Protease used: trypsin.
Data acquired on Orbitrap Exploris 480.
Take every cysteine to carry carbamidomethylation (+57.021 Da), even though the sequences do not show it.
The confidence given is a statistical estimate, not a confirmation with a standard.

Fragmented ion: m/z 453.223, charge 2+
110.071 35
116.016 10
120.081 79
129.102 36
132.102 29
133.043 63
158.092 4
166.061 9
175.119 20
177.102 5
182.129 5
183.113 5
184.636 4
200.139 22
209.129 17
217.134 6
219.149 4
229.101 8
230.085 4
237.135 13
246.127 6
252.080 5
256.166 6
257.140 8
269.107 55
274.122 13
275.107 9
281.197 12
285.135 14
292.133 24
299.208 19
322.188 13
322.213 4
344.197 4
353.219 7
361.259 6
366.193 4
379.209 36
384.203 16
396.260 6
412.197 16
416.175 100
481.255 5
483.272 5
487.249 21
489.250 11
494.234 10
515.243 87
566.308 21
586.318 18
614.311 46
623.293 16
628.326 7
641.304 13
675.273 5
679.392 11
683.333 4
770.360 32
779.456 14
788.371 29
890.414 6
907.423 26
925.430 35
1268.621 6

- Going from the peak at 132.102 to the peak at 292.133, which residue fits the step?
  Gap 160.031: cysteine (C) with carbamidomethylation, residue mass 160.031.

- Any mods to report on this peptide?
  No modifications to list.

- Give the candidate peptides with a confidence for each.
  MHFVVCL
Estimated probability: 98%
Lower-ranked matches: n/a

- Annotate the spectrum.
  [(132.102, "y1"), (292.133, "y2"), (269.107, "b2"), (416.175, "b3"), (515.243, "b4"), (614.311, "b5"), (274.122, "y2-H2O"), (487.249, "a4"), (586.318, "a5"), (384.203, "int(HFV)"), (483.272, "int(HFVV)"), (110.071, "imm. H"), (120.081, "imm. F"), (133.043, "imm. C(cam)")]

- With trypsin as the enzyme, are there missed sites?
  No missed cleavages.

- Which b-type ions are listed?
  b2, b3, b4 and b5.

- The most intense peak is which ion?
  At m/z 416.175 the ion is b3, which denotes the first 3 residues (MHF), charge 1+.

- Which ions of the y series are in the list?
  y1 and y2.